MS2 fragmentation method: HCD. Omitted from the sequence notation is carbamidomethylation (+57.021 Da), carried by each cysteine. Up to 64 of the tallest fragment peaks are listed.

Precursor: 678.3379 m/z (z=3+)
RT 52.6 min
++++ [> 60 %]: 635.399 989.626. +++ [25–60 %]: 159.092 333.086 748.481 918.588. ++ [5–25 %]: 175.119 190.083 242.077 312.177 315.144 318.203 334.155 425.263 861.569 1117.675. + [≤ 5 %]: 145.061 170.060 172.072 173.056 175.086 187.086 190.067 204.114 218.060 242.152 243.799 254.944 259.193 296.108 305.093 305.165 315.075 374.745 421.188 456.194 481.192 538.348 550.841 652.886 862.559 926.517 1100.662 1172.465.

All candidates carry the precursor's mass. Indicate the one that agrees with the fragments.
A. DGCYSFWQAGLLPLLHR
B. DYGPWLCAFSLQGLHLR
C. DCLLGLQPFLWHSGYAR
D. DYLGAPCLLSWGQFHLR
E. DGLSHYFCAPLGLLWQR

DGCYSFWQAGLLPLLHR (A). Matched ions (b and y): 14 for A, 3 for B, 1 for C, 2 for D and 2 for E.

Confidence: almost certain, 99%
Ions assigned:
mz,ion
635.40,y5
989.63,y9
918.59,y8
748.48,y6
159.09,immonium W
333.09,b3
1117.68,y10
318.20,y5^2
315.14,internal WQ
175.12,y1
861.57,y7
312.18,y2
425.26,y3
334.16,internal FW
1100.66,y10-NH3
538.35,y4
173.06,b2
315.08,b3-H2O
421.19,internal SFW
374.75,y6^2
242.15,internal AGL
305.09,a3
145.06,a2
218.06,internal GC